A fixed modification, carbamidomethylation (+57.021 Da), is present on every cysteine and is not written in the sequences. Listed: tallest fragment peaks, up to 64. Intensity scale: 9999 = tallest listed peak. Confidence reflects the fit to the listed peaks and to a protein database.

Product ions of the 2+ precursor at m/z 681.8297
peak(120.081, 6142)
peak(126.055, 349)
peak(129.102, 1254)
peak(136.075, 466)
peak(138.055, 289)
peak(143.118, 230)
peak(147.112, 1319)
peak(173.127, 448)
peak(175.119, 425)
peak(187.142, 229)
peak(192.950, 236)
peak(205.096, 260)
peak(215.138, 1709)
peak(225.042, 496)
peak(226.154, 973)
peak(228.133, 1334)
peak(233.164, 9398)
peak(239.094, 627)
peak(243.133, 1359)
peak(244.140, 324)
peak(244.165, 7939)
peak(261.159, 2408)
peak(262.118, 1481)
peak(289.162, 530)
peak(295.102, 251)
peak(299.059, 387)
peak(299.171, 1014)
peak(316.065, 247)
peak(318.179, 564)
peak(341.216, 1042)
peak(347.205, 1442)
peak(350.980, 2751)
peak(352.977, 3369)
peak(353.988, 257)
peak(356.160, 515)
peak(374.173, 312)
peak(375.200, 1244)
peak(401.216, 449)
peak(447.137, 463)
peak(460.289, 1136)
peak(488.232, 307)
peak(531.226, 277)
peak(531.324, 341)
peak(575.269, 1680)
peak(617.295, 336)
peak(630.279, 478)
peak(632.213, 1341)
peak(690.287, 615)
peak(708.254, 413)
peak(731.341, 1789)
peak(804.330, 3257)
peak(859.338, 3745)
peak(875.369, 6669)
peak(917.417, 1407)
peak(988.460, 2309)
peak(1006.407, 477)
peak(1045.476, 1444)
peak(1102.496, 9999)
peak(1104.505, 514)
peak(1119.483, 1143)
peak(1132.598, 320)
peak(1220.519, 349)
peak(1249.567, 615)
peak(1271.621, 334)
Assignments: 120.081 = Imm-F; 129.102 = y1-H2O+; 147.112 = y1+; 205.096 = FG internal; 226.154 = y2-H2O+; 228.133 = GGL internal; 233.164 = a2+; 244.165 = y2+; 261.159 = b2+; 262.118 = FGG internal; 299.171 = LAN internal; 318.179 = b3+; 347.205 = a4+; 375.200 = b4+; 447.137 = DSED internal; 488.232 = y4+; 575.269 = y5+; 690.287 = y6+; 804.330 = y7+; 875.369 = y8+; 988.460 = y9+; 1045.476 = y10+; 1102.496 = y11+; 1119.483 = b11+; 1249.567 = y12+
Leading candidate: LFGGLANDSEDPK [almost certain]
PTMs: none | Monoisotopic mass: 1361.6463 Da | Protein: Host cell factor 1 (HCFC1, P51610) | Position in protein: 151-163 | Organism: Homo sapiens | Order not fixed by the main ion series: E10-D11

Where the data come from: In terms of species, the sample is from Homo sapiens. How were the ions fragmented? By HCD.